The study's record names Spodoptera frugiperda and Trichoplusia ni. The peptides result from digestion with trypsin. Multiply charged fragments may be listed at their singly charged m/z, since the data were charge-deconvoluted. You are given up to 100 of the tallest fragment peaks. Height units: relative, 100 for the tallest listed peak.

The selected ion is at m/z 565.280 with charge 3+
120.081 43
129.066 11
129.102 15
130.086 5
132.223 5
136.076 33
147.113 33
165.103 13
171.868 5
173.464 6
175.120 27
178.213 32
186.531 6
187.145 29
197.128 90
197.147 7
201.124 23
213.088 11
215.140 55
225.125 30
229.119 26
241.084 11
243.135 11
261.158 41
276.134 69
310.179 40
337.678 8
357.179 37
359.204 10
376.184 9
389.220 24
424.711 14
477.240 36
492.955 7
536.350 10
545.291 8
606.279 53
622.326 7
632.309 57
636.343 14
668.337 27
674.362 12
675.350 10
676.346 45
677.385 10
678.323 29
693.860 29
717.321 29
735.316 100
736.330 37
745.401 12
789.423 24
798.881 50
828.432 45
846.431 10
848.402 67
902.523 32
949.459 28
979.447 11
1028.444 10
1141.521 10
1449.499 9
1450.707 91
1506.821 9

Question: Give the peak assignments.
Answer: 735.316 = y(6), 276.134 = b(2), 848.402 = y(7), 632.309 = b(5), 606.279 = y(5), 828.432 = b(7)-H2O, 120.081 = Imm-F, 261.158 = y(2), 357.179 = internal IQD, 147.113 = y(1), 949.459 = y(8), 389.220 = b(3), 129.102 = y(1)-H2O, 424.711 = y(7)++, 745.401 = b(6), 846.431 = b(7), 376.184 = y(3), 130.086 = y(1)-NH3

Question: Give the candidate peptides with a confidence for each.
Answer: FQIQDITIEETDNK - 0.99